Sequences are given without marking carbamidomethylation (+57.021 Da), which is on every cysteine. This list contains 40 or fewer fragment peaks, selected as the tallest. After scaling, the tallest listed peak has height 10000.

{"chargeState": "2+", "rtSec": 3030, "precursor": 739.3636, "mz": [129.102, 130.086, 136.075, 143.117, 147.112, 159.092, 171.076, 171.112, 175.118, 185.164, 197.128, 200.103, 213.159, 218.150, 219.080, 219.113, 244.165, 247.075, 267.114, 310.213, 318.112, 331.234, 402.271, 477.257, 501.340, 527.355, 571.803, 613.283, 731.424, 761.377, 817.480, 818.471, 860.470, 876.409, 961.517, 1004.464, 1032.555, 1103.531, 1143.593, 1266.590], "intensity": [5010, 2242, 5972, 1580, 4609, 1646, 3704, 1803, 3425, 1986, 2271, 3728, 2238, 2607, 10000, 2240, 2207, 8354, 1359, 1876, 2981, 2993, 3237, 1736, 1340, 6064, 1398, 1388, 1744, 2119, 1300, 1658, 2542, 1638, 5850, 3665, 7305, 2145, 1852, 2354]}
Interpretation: DMAQATETEVALAK (secure, 99%)
Modified residues: none
Theoretical neutral mass: 1476.7130 Da
Error: -0.2 ppm
Intensity explained: 57%
Bond coverage: 11 of 13
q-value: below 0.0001
Source protein: Microtubule-associated protein (MAP4, A0A6P9EYT9)
Location: 264-277
Species: Zalophus californianus
Neutral mass: 1476.713 Da
Order not shown by the fragments: D1-M2, T8-E9
Identified fragments: 129.102 -> y1-H2O; 130.086 -> y1-NH3; 143.117 -> internal VA-CO; 147.112 -> y1; 171.112 -> internal VA; 200.103 -> internal AQ; 218.150 -> y2; 219.080 -> a2; 247.075 -> b2; 318.112 -> b3; 331.234 -> y3; 402.271 -> y4; 501.340 -> y5; 571.803 -> y11-H2O 2+; 731.424 -> y7; 860.470 -> y8; 961.517 -> y9; 1032.555 -> y10; 1143.593 -> y11-NH3
Apparently also in the isolation window: VLYVQDSLEGEAR, 2+, precursor 739.88. Ions: 175.118 -> y1; 213.159 -> b2; 761.377 -> y7; 876.409 -> y8; 1004.464 -> y9; 1103.531 -> y10; 1266.590 -> y11

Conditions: Material from Zalophus californianus was analysed. Proteomics of cerebrospinal fluid from stranded California sea lions to find candidate biomarkers of domoic acid toxicosis. Animals were grouped as acute toxicosis (n=8), chronic toxicosis (n=19) or no toxicosis (n=13), with 40 post-mortem CSF samples analysed label-free. Conditions of this sample: material: cerebrospinal fluid; setting: stranded animals in rehabilitation, collected post-mortem. Proteolytic enzyme: trypsin. Instrument = Orbitrap Fusion Lumos.